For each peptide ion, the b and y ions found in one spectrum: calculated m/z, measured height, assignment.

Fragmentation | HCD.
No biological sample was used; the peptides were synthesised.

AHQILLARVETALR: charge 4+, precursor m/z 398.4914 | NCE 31
175.119 170 y1+
209.103 280 b2+
288.203 30 y2+
337.162 519 b3+
359.240 30 y3+
422.754 30 y7++
450.246 320 b4+
458.272 460 y8++
460.288 60 y4+
514.814 999 y9++
563.330 60 b5+
571.356 100 y10++
589.330 50 y5+
688.399 70 y6+

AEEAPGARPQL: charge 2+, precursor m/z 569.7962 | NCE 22
201.087 300 b2+
330.130 240 b3+
357.213 40 y3+
369.716 200 y7++
401.167 360 b4+
405.235 50 y8++
469.756 40 y9++
498.219 20 b5+
504.249 20 b10++
513.314 40 y4+
534.278 10 y10++
584.352 10 y5+
626.278 20 b7+
641.373 50 y6+
738.426 999 y7+
782.379 40 b8+
809.463 120 y8+
938.505 90 y9+

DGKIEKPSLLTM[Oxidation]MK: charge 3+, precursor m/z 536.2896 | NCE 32
147.113 922 y1+
173.056 128 b2+
301.151 333 b3+
320.164 51 y5++
384.716 102 b7++
414.235 615 b4+
425.189 410 y3+
468.748 487 y8++
484.774 77 b9++
526.236 999 y4+
532.796 359 y9++
543.277 692 b5+
591.840 154 b11++
597.317 230 y10++
639.320 589 y5+
653.859 435 y11++
671.372 282 b6+
752.404 179 y6+
839.437 230 y7+
855.457 77 b8+
936.489 461 y8+
1064.584 102 y9+

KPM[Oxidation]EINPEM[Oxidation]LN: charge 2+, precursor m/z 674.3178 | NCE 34
133.061 320 y1+
226.155 50 b2+
246.145 290 y2+
365.184 90 b6++
373.190 30 b3+
393.180 90 y3+
413.710 90 b7++
478.231 90 b8++
502.233 60 b4+
551.749 50 b9++
615.317 150 b5+
619.276 80 y5+
729.360 999 b6+
733.319 10 y6+
826.413 20 b7+
955.455 260 b8+
1102.491 120 b9+

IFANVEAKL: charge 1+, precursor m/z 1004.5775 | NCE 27
260.197 210 y2+
261.160 579 b2+
331.234 340 y3+
332.197 210 b3+
446.240 929 b4+
460.277 829 y4+
545.308 999 b5+
559.345 460 y5+
673.388 400 y6+
674.351 719 b6+
744.425 480 y7+
745.388 849 b7+
873.483 679 b8+
891.493 450 y8+

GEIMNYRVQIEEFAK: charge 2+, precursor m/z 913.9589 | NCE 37
147.113 879 y1+
187.071 440 b2+
218.150 999 y2+
300.155 519 b3+
365.218 549 y3+
431.196 50 b4+
482.239 20 b8++
494.261 230 y4+
545.239 20 b5+
546.269 90 b9++
602.811 60 b10++
623.304 150 y5+
667.332 20 b11++
698.865 20 y11++
708.302 30 b6+
736.388 70 y6+
764.385 60 y12++
820.927 40 y13++
864.403 290 b7+
963.472 220 b8+
1091.530 529 b9+
1119.616 110 y9+
1204.614 190 b10+
1282.679 100 y10+
1333.657 400 b11+
1396.722 100 y11+
1462.699 569 b12+
1527.762 100 y12+
1609.768 70 b13+
1680.805 50 b14+

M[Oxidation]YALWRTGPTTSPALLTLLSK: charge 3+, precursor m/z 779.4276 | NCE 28
147.113 40 y1+
234.145 190 y2+
311.106 699 b2+
347.229 90 y3+
382.143 709 b3+
419.207 20 b6++
460.313 80 y4+
478.313 430 y9++
495.227 160 b4+
498.242 50 b8++
521.829 60 y10++
546.768 30 b9++
561.361 130 y5+
597.292 60 b10++
647.816 50 b11++
671.403 60 y13++
674.445 130 y6+
681.307 20 b5+
691.332 70 b12++
775.377 60 b14++
787.529 130 y7+
828.488 230 y16++
831.919 30 b15++
837.408 50 b6+
858.566 110 y8+
888.461 30 b16++
921.528 719 y17++
938.455 50 b7+
955.619 799 y9+
978.070 829 y18++
995.477 130 b8+
1013.588 999 y19++
1042.651 200 y10+
1095.120 160 y20++
1143.698 110 y11+
1193.577 50 b10+
1244.746 50 y12+
1294.625 40 b11+
1341.799 30 y13+
1381.657 120 b12+

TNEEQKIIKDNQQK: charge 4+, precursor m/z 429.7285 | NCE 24
147.113 50 y1+
216.098 370 b2+
275.171 10 y2+
345.140 20 b3+
372.224 40 y9+++
380.701 90 y6++
414.910 60 y10+++
437.243 190 y7++
457.925 50 y11+++
474.183 20 b4+
493.785 240 y8++
500.939 470 y12+++
517.273 40 y4+
538.953 999 y13+++
557.833 60 y9++
621.862 60 y10++
632.300 110 y5+
686.383 140 y11++
750.904 40 y12++
760.395 70 y6+
873.479 20 y7+

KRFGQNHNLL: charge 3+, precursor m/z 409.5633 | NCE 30
132.102 230 y1+
245.186 50 y2+
366.201 10 b6++
398.209 20 y7++
434.730 759 b7++
489.293 20 b4+
491.752 999 b8++
548.294 130 b9++
617.352 50 b5+
731.395 110 b6+
868.454 20 b7+

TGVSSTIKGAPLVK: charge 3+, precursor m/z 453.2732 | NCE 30
147.113 390 y1+
159.076 370 b2+
246.181 230 y2+
258.145 60 b3+
345.177 20 b4+
356.739 60 y7++
359.265 20 y3+
413.281 30 y8++
456.318 160 y4+
463.805 90 y9++
507.321 180 y10++
527.355 30 y5+
550.837 989 y11++
584.377 400 y6+
600.372 559 y12++
628.882 999 y13++
712.472 380 y7+
825.556 130 y8+
831.457 10 b9+
902.494 30 b10+
926.603 70 y9+
1013.635 60 y10+
1100.667 90 y11+
1112.631 20 b12+

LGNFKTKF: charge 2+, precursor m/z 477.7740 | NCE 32
166.086 719 y1+
171.113 380 b2+
285.156 300 b3+
294.181 220 y2+
335.700 80 y5++
392.721 240 y6++
395.229 260 y3+
421.232 480 y7++
523.324 350 y4+
560.319 70 b5+
661.367 160 b6+
670.392 330 y5+
784.435 230 y6+
789.462 100 b7+
841.457 999 y7+

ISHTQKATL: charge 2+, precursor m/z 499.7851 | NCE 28
132.102 50 y1+
201.123 80 b2+
233.150 250 y2+
338.182 140 b3+
383.714 80 b7++
399.727 999 y7++
432.282 60 y4+
434.238 719 b8++
439.230 80 b4+
443.243 699 y8++
560.340 50 y5+
661.388 310 y6+
695.383 90 b6+
766.421 160 b7+
798.447 100 y7+
867.468 70 b8+
885.479 120 y8+

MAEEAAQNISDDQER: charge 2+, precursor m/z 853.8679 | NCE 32
175.119 180 y1+
203.085 450 b2+
332.127 380 b3+
432.220 420 y3+
461.170 180 b4+
532.207 130 b5+
547.247 290 y4+
603.244 100 b6+
662.274 120 y5+
749.306 969 y6+
845.346 130 b8+
862.390 500 y7+
976.433 829 y8+
1104.492 500 y9+
1175.529 999 y10+
1246.566 579 y11+
1375.608 280 y12+
1504.651 100 y13+